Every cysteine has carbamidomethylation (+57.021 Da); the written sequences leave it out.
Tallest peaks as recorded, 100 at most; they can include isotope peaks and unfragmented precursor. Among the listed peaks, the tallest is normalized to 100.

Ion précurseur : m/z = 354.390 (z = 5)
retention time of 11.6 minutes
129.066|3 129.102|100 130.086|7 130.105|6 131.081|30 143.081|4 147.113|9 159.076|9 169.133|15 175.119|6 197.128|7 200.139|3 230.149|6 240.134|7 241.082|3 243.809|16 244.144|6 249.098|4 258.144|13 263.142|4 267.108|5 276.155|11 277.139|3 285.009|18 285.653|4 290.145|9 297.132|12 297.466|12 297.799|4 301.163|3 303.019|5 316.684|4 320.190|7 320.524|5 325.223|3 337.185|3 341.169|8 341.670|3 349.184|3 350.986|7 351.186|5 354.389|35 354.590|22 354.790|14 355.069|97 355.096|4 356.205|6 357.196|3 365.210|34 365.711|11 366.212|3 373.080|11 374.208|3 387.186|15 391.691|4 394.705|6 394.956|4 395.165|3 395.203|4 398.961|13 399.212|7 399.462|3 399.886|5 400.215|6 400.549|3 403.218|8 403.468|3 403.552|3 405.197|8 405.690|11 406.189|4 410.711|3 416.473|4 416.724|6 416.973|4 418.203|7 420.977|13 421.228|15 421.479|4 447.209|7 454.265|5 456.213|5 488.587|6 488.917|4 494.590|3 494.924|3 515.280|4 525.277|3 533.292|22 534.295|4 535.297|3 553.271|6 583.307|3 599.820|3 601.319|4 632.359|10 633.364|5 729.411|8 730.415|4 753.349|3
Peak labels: 129.102 [y1-18], 354.389 [prec^5], 365.210 [y6^2], 131.081 [a2], 354.590 [prec^5 isotope], 533.292 [y4], 243.809 [y6^3], 387.186 [y3-18], 354.790 [prec^5 2nd isotope], 258.144 [y2-18], 405.690 [b7^2], 365.711 [y6^2 isotope], 276.155 [y2], 632.359 [y5], 159.076 [b2], 147.113 [y1], 729.411 [y6], 405.197 [y3], 341.169 [b6^2], 130.086 [y1-17], 350.986 [prec-17^5], 447.209 [b8-18^2], 320.190 [y8^3], 130.105 [y1-18 isotope], 553.271 [b5], 244.144 [y6^3 isotope], 356.205 [y6-18^2], 320.524 [y8^3 isotope], 456.213 [b8^2], 351.186 [prec-17^5 isotope], 454.265 [PVKE internal], 633.364 [y5 isotope], 316.684 [y5^2], 395.203 [KEH internal], 534.295 [y4 isotope], 730.415 [y6 isotope], 515.280 [y4-18], 406.189 [b7^2 isotope], 395.165 [EHQ internal], 366.212 [y6^2 2nd isotope], 277.139 [b5^2], 494.924 [y12^3 isotope], 325.223 [KPV internal], 494.590 [y12^3], 599.820 [y10-17^2], 341.670 [b6^2 isotope], 525.277 [a5], 583.307 [PVKEE internal]
Call: SAKEHQETKPVKEEK
P(correct): 0.99
Mods: none | Formula: C75H126N22O27 | Share of listed intensity explained: 56% | Bond coverage: 12 of 14 | Neutral mass: 1766.914 Da | Order not fixed by the main ion series: S1-A2, E4-H5

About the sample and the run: This one is from Homo sapiens. Conditions of this sample: strain: HEK293T; material: cells. The digestion used trypsin. Fragmentation used: HCD.